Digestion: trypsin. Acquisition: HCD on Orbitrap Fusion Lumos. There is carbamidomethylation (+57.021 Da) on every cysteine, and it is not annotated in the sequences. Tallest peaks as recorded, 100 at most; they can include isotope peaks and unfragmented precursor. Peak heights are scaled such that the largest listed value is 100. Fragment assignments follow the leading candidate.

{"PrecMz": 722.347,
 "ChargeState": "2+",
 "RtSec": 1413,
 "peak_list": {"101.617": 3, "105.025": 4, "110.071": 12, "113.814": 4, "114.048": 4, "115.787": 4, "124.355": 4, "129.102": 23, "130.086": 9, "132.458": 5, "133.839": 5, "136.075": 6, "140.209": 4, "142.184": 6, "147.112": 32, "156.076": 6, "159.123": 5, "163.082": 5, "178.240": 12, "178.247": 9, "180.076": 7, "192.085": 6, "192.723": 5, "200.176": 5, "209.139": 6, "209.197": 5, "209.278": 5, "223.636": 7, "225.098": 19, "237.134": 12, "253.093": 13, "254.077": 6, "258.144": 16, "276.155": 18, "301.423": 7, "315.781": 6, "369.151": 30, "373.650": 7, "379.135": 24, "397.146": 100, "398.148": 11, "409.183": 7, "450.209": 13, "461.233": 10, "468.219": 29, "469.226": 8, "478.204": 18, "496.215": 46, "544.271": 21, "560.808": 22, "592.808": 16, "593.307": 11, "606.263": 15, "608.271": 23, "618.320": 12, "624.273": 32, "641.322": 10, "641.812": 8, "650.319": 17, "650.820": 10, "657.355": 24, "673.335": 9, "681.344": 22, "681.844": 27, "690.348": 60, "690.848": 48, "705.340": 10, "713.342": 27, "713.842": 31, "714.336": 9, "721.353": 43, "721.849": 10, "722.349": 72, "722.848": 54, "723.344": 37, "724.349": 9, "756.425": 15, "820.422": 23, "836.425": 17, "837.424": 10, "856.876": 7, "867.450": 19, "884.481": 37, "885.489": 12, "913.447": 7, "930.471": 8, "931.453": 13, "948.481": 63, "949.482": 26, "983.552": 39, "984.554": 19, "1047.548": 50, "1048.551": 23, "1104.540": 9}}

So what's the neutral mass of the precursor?
1442.679 Da [(m/z − 1.00728) × 2].

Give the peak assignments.
  147.112 y1
  276.155 y2
  461.233 y4
  608.271 y5
  820.422 y7
  948.481 y8
  1047.548 y9
  592.808 y10(2+)
  650.319 y11(2+)
  397.146 b4
  496.215 b5
  624.273 b6
  836.425 b8
  129.102 y1-18
  130.086 y1-17
  258.144 y2-18
  544.271 y5-64
  657.355 y6-64
  756.425 y7-64
  884.481 y8-64
  930.471 y8-18
  931.453 y8-17
  983.552 y9-64
  560.808 y10-64(2+)
  618.320 y11-64(2+)
  641.322 y11-18(2+)
  641.812 y11-17(2+)
  379.135 b4-18
  478.204 b5-18
  606.263 b6-18
  1104.540 b11-64
  369.151 a4
  468.219 a5
  690.348 precursor-64(2+)
  713.342 precursor-18(2+)
  722.349 precursor(2+)
  209.139 internal HV-28
  225.098 internal N(deam)H-28
  237.134 internal HV
  253.093 internal N(deam)H
  409.183 internal GN(deam)HV
  110.071 Imm-H
  398.148 b4+i
  469.226 a5+i
  593.307 y10(2+)+i
  650.820 y11(2+)+i
  690.848 precursor-64(2+)+i
  713.842 precursor-18(2+)+i
  722.848 precursor(2+)+i
  723.344 precursor(2+)+2i
  837.424 b8+i
  885.489 y8-64+i
  949.482 y8+i
  984.554 y9-64+i
  1048.551 y9+i

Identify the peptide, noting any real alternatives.
SGN(deam)HVQVIM(ox)NAEK
Posterior probability: 0.99
Other contenders: nothing close